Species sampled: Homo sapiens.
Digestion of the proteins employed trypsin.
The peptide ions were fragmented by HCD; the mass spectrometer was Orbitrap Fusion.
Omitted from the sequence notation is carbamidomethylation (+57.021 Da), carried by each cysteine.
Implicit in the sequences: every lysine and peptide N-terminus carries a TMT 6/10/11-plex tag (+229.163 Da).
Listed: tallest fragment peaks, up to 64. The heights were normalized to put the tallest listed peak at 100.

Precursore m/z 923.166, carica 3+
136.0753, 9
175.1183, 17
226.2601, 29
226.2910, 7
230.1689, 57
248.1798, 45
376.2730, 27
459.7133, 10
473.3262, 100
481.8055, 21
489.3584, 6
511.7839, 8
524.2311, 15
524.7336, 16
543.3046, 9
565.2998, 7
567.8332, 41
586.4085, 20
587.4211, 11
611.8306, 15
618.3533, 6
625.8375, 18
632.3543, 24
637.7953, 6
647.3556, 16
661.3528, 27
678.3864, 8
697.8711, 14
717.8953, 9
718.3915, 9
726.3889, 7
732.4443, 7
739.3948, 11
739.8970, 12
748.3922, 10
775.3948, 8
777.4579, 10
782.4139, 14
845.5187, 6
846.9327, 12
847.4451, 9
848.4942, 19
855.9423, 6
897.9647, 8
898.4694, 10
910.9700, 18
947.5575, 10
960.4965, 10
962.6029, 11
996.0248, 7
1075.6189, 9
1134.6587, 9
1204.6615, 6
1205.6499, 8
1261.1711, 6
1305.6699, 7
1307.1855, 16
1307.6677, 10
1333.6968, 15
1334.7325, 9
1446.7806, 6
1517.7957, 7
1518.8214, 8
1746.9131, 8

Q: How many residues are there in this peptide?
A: Length: 18 residues.

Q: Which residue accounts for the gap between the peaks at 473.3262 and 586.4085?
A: The gap comes to 113.0823. The residue that fits is leucine or isoleucine (L/I), residue mass 113.0841.

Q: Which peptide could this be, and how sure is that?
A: KFLDGN[Deamidated]EMTLADCNLLPK
Confidence: confident

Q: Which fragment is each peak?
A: y1 (376.2730); y2 (473.3262); y3 (586.4085); b1 (587.4211); b4 (962.6029); b4^2 (481.8055); b6 (1134.6587); b6^2 (567.8332); b7^2 (632.3543); b8^2 (697.8711); b9^2 (748.3922); b12^2 (897.9647); y10-H2O^2 (678.3864); b9-H2O^2 (739.3948); whole tag (230.1689); b9-H2O^2 isotope (739.8970); b12^2 isotope (898.4694)

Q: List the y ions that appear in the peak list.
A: y1, y2 and y3.

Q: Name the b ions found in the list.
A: b1, b4, b6, b7, b8, b9 and b12.

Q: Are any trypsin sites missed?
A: 1; cleavage was missed after K1.

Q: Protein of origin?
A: Chloride intracellular channel protein 4 (CLIC4, Q9Y696), residues 177 to 194.